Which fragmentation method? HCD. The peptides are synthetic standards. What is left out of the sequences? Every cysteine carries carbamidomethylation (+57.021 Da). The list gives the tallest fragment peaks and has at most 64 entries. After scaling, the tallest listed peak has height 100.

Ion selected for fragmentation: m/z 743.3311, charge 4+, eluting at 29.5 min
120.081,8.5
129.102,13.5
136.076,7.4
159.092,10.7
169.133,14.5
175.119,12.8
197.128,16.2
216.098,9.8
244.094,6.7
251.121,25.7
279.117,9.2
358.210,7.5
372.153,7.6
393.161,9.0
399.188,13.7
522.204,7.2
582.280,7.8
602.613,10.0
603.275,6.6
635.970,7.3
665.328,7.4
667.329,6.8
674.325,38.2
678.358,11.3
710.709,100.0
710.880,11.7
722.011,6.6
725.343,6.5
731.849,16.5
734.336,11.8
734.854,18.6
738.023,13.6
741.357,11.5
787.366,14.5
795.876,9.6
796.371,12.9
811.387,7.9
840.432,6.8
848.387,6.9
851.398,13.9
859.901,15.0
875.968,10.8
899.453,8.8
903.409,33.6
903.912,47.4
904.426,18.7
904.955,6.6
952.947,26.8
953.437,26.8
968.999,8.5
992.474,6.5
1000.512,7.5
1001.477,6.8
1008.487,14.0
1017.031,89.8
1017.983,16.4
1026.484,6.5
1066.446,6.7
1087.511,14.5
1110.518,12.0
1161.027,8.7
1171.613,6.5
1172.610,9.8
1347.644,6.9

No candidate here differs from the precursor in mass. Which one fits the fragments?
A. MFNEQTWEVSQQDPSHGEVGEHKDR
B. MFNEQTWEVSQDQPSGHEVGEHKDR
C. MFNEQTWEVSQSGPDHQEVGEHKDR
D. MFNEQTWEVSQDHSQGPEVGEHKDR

A fits best. Matching b and y ions: 19 for A, 17 for B, 14 for C and 14 for D.

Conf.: confident
What each peak is: imm. F = 120.08; imm. W = 159.09; y1+ = 175.12; a2+ = 251.12; b2+ = 279.12; internal NEQ = 372.15; b3+ = 393.16; b4+ = 522.20; y10++ = 582.28; y16+++ = 602.61; y12-H2O++ = 665.33; y5-NH3+ = 667.33; y12++ = 674.33; y13++ = 731.85; y6+ = 741.36; y14-NH3++ = 787.37; y14++ = 795.88; y14++ isotope = 796.37; y7+ = 840.43; y15-NH3++ = 851.40; y15++ = 859.90; y16++ = 903.41; y16++ isotope = 903.91; y17++ = 952.95; y9-H2O+ = 1008.49; y9+ = 1026.48; b8+ = 1066.45; y19++ = 1110.52; y20++ = 1161.03; y12+ = 1347.64